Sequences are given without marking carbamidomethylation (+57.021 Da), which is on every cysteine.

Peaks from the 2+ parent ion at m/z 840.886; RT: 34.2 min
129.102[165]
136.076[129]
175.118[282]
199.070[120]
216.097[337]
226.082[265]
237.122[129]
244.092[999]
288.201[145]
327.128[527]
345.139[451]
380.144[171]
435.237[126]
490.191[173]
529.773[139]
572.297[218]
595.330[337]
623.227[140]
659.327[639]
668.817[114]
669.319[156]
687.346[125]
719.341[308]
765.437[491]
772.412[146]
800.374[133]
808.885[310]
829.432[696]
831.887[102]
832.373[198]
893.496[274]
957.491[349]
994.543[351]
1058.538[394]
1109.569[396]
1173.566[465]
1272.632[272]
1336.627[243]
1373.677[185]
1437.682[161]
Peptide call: NETYDTQGISHM[Oxidation]LR
Reliability: high, 99%
Modified residues: oxidation on M12 | Calculated monoisotopic mass: 1679.7573 Da | Cleavages seen: 12 of 13 | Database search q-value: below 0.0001 | Protein match: Cytochrome b-c1 complex subunit 2, mitochondrial (100124277, A0A7M6UFT2) | Position in protein: 66-79 | Protein's organism: Nasonia vitripennis
Peak identities:
* 244.092 = b2+
* 829.432 = y7+
* 659.327 = y5+
* 327.128 = b3-H2O+
* 765.437 = y7-CH4SO+
* 1173.566 = y10+
* 345.139 = b3+
* 1109.569 = y10-CH4SO+
* 1058.538 = y9+
* 994.543 = y9-CH4SO+
* 957.491 = y8+
* 216.097 = a2+
* 595.330 = y5-CH4SO+
* 808.885 = precursor-CH4SO++
* 719.341 = y12++
* 175.118 = y1+
* 893.496 = y8-CH4SO+
* 1272.632 = y11-CH4SO+
* 226.082 = b2-H2O+
* 1336.627 = y11+
* 572.297 = y4+
* 832.373 = precursor-NH3++
* 1373.677 = y12-CH4SO+
* 490.191 = b4-H2O+
* 380.144 = int TYD
* 1437.682 = y12+
* 669.319 = y11++ isotope
* 772.412 = y6+
* 288.201 = y2+
* 623.227 = b5+
* 529.773 = y9++
* 136.076 = immonium Y
* 435.237 = y3+
* 687.346 = y12-CH4SO++
* 668.817 = y11++

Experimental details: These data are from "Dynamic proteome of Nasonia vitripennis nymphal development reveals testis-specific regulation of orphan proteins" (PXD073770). Organism(s): Nasonia vitripennis. Digestion of the proteins employed trypsin. Instrument | Q Exactive HF.